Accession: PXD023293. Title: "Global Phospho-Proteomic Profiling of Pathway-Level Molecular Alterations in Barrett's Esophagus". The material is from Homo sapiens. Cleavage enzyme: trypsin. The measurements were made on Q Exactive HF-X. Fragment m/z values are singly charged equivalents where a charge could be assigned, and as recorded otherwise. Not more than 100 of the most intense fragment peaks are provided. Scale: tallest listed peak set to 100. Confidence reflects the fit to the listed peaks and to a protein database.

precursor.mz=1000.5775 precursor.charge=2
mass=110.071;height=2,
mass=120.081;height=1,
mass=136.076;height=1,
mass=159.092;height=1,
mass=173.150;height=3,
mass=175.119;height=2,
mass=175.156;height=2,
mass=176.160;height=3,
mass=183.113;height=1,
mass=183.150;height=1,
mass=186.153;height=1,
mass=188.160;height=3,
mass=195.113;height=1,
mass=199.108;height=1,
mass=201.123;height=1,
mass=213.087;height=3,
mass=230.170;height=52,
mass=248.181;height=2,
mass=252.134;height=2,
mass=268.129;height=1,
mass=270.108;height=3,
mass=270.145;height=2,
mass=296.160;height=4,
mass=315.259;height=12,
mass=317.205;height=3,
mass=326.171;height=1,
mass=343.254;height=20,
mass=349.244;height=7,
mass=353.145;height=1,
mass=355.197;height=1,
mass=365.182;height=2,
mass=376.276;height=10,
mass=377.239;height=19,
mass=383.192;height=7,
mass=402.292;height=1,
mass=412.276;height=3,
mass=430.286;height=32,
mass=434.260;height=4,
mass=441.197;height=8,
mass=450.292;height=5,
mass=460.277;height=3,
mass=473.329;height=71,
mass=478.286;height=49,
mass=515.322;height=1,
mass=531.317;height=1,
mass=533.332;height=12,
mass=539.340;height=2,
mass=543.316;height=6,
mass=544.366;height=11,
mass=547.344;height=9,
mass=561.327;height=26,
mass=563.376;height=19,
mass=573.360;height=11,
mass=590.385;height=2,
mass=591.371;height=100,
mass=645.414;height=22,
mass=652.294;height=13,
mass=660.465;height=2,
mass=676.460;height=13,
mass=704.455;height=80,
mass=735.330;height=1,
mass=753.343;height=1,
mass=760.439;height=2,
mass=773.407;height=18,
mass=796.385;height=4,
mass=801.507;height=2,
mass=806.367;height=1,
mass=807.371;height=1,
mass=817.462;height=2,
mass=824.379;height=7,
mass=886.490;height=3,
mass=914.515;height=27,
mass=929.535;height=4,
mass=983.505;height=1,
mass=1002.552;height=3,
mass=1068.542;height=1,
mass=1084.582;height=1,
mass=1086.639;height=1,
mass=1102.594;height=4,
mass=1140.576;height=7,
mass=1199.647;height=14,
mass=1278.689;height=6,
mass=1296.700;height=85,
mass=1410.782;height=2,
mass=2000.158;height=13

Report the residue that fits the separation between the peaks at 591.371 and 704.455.
Delta = 113.084; match: leucine or isoleucine (L/I) (residue mass 113.084).

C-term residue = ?
Lysine, written K.

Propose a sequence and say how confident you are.
[TMT6plex]-FTLLPPTSPGDTAPK[TMT6plex]
Reliability: confident

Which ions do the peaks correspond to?
m/z 591.371: b3
m/z 1296.700: y11
m/z 704.455: b4
m/z 473.329: y2
m/z 230.170: whole tag
m/z 478.286: b2
m/z 914.515: y7
m/z 645.414: y4
m/z 563.376: a3
m/z 377.239: b1
m/z 1199.647: y10
m/z 676.460: a4
m/z 2000.158: p
m/z 544.366: y3
m/z 573.360: b3-H2O
m/z 376.276: y1
m/z 349.244: a1
m/z 383.192: internal-PPTS
m/z 1278.689: y11-H2O
m/z 450.292: a2
m/z 1102.594: y9
m/z 296.160: internal-PPT
m/z 460.277: b2-H2O
m/z 270.108: internal-PGD
m/z 270.145: internal-TAP
m/z 252.134: internal-TAP-H2O
m/z 760.439: y5
m/z 801.507: b5
m/z 817.462: y6
m/z 1086.639: b8
m/z 120.081: imm(F)
m/z 1084.582: y9-H2O
m/z 199.108: internal-PT
m/z 195.113: internal-PP

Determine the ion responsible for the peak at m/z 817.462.
m/z 817.462 = y6; the last 6 residues (GDTAPK), charge 1+.

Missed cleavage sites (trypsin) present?
None present.

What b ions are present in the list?
b1, b2, b3, b4, b5 and b8.